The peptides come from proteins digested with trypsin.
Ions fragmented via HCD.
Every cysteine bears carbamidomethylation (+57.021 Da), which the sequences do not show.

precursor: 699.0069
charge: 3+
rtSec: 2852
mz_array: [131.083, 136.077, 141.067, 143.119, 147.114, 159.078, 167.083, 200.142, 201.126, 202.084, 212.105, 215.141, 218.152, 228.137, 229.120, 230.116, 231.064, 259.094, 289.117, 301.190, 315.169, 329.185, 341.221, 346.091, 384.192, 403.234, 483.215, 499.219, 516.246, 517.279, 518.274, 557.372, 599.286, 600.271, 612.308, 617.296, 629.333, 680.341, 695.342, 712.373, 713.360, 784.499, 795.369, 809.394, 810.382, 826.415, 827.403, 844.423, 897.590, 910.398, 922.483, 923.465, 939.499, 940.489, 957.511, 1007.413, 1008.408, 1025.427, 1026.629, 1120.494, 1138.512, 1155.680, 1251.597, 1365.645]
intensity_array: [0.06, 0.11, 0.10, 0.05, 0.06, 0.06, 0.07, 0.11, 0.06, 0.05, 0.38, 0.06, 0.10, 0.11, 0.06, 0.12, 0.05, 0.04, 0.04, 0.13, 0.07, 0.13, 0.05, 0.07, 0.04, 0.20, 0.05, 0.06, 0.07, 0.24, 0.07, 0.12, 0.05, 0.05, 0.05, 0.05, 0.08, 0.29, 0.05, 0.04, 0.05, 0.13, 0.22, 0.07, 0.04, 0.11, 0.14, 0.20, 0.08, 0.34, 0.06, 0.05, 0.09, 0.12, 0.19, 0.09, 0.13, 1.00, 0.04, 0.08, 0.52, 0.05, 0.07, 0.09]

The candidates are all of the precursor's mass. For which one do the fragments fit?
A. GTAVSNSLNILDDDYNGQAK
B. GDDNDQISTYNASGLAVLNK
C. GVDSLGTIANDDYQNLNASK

A fits best.

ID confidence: 99%
Identified fragments: {"y1+": 147.11, "y2+": 218.15, "y4+": 403.23, "y5+": 517.28, "y6+": 680.34, "y7+": 795.37, "y8+": 910.40, "y9+": 1025.43, "y10+": 1138.51, "y11+": 1251.60, "y12+": 1365.65, "b2+": 159.08, "b3+": 230.12, "b4+": 329.19, "b7+": 617.30, "b9+": 844.42, "b10+": 957.51, "y2-H2O+": 200.14, "y2-NH3+": 201.13, "y9-H2O+": 1007.41, "y9-NH3+": 1008.41, "y10-H2O+": 1120.49, "b2-H2O+": 141.07, "b3-H2O+": 212.11, "b7-H2O+": 599.29, "b7-NH3+": 600.27, "b8-H2O+": 712.37, "b8-NH3+": 713.36, "b9-H2O+": 826.42, "b9-NH3+": 827.40, "b10-H2O+": 939.50, "b10-NH3+": 940.49, "a2+": 131.08, "a4+": 301.19, "internal SN": 202.08, "internal LN": 228.14, "internal LD": 229.12, "internal DD": 231.06, "internal SNS": 289.12, "internal NSL": 315.17, "internal LNI": 341.22, "internal DDD": 346.09, "Y immonium": 136.08}